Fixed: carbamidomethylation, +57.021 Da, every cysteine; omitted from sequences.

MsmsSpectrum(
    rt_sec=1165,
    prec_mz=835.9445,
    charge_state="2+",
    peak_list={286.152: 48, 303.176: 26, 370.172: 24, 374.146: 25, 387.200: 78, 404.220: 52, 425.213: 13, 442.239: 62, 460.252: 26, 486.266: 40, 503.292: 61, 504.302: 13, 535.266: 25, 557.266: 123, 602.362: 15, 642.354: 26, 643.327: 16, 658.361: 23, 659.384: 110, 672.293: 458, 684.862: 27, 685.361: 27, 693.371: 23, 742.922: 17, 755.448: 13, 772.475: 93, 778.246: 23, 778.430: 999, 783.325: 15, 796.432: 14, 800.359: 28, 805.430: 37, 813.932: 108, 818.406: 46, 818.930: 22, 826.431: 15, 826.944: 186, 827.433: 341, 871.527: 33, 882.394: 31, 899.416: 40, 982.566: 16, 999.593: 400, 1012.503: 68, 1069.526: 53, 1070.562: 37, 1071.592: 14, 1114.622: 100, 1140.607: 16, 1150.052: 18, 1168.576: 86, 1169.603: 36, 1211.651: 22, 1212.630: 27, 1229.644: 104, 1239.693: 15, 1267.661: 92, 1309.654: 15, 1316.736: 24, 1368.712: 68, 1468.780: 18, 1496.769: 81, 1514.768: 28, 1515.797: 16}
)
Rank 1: DAVRDDQVIGVVTQR
Confidence: 0.99
Calculated monoisotopic mass: 1669.8747 Da
Precursor error: -0.2 ppm
Explained intensity: 87%
Backbone bonds with an ion: 13 of 14
Observed mass: 1669.874 Da
Annotated peaks:
286.152 y2-NH3
303.176 y2
387.200 y3-NH3
404.220 y3
425.213 b4-NH3
442.239 b4
486.266 y4-NH3
503.292 y4
535.266 b10++
557.266 b5
602.362 y5
642.354 y6-NH3
659.384 y6
672.293 b6
684.862 b13++
685.361 b13++ isotope
693.371 y12++
755.448 y7-NH3
772.475 y7
778.430 y14++
783.325 b7-NH3
800.359 b7
826.944 prec-H2O++
827.433 prec-NH3++
871.527 y8
882.394 b8-NH3
899.416 b8
982.566 y9-NH3
999.593 y9
1012.503 b9
1069.526 b10
1114.622 y10
1168.576 b11
1211.651 y11-H2O
1212.630 y11-NH3
1229.644 y11
1267.661 b12
1368.712 b13
1468.780 a14
1496.769 b14

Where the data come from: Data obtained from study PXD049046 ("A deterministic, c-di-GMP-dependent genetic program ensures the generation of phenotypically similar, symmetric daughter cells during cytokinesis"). The sample was taken from Myxococcus xanthus. Sample conditions: material: cells; treatment: biotin 100 µM and cephalexin 35 µg/ml; time: 4 h; medium: 1% CTT liquid medium; extract: streptavidin enrichment of biotinylated proteins, on-bead tryptic digest. Digested with trypsin. These are HCD spectra acquired on Orbitrap Exploris 480.